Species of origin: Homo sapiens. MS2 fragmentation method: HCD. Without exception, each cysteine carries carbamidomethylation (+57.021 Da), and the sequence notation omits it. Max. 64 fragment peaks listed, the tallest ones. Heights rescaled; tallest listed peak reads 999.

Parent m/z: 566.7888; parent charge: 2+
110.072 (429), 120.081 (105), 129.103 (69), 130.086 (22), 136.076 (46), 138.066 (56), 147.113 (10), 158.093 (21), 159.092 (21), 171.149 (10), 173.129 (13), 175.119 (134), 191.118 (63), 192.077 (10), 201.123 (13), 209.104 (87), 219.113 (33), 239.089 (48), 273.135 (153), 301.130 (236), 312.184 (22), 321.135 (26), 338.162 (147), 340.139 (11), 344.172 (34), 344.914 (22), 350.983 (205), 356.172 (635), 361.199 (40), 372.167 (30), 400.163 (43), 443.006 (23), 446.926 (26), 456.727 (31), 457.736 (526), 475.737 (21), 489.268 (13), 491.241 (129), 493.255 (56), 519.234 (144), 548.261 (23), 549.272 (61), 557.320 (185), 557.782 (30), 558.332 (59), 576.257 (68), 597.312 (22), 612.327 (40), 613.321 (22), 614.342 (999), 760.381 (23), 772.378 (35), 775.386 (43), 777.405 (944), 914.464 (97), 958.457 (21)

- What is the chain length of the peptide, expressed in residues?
  It contains 9 residues.

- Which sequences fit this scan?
  FAHYGPVWR
Conf.: secure
Runners-up: -

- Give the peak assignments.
  y5	614.342
y6	777.405
b3	356.172
y7 2+	457.736
Imm-H	110.072
HY internal	301.130
y4	557.320
HY-CO internal	273.135
b3-H2O	338.162
b4	519.234
y1	175.119
a4	491.241
Imm-F	120.081
y7	914.464
AH internal	209.104
b5	576.257
a2	191.118
y8 2+	493.255
Imm-Y	136.076
y2	361.199
b7	772.378
y2-NH3	344.172
b2	219.113
p-H2O 2+	557.782
AHY internal	372.167
a5	548.261
y6-NH3	760.381
y5-NH3	597.312
y1-NH3	158.093
b8	958.457
Imm-W	159.092

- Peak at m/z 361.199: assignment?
  m/z 361.199 is assigned as y2, that is, the last 2 residues (WR), charge 1+.

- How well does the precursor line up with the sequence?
  Calc. m/z 566.7880, error +1.5 ppm.

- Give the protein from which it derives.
  Cytochrome P450 2U1 (CYP2U1, Q7Z449), residues 167 to 175.